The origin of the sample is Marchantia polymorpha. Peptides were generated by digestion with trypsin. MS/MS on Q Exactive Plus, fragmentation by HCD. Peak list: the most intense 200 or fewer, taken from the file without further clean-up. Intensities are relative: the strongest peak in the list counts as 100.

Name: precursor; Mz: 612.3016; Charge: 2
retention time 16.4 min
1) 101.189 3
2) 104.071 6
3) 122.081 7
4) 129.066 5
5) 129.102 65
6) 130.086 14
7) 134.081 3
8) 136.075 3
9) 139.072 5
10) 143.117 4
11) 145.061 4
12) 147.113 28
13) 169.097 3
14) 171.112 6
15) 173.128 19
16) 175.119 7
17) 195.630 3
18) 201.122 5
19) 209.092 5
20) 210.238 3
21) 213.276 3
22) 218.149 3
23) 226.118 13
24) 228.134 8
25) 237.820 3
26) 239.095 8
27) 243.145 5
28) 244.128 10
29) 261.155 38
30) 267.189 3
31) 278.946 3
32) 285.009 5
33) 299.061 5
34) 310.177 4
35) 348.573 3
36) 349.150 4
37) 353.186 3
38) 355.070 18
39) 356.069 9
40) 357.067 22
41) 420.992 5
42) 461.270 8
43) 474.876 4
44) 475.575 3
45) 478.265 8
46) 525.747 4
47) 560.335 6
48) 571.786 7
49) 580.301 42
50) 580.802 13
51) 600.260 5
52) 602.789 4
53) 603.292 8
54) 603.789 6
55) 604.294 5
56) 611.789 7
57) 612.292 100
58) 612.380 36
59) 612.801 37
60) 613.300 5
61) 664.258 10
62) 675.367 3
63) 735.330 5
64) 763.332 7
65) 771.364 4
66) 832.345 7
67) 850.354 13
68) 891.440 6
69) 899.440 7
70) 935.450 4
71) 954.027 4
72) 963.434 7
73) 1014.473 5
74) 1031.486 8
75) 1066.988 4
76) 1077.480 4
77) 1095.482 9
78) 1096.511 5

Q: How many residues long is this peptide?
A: The peptide is 11 residues long.

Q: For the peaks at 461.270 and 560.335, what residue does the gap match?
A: The match is valine (V): gap 99.065, residue mass 99.068.

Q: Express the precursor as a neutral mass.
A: From (m/z − 1.00728) × 2 we get 1222.589 Da.

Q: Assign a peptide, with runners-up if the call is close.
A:
#1 KGM[Oxidation]SEDVSINK (confidence 99%)

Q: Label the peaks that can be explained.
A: 129.102 (y1-H2O) | 130.086 (y1-NH3) | 147.113 (y1) | 169.097 (b2-NH3) | 243.145 (y2-H2O) | 244.128 (y2-NH3) | 261.155 (y2) | 461.270 (y4) | 560.335 (y5) | 580.301 (precursor-CH4SO²⁺) | 580.802 (precursor-CH4SO²⁺ 13C) | 600.260 (b6-CH4SO) | 603.292 (precursor-H2O²⁺) | 603.789 (precursor-H2O²⁺ 13C) | 604.294 (precursor-H2O²⁺ 13C2) | 664.258 (b6) | 675.367 (y6) | 735.330 (a7) | 763.332 (b7) | 832.345 (b8-H2O) | 850.354 (b8) | 891.440 (y8) | 899.440 (b9-CH4SO) | 935.450 (a9) | 963.434 (b9) | 1077.480 (b10) | 1095.482 (y10)

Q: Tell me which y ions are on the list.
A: y1, y2, y4, y5, y6, y8 and y10.

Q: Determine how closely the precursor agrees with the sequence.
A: The calculated m/z comes out at 612.3005, for an error of +1.9 ppm.

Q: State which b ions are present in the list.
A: b6, b7, b8, b9 and b10.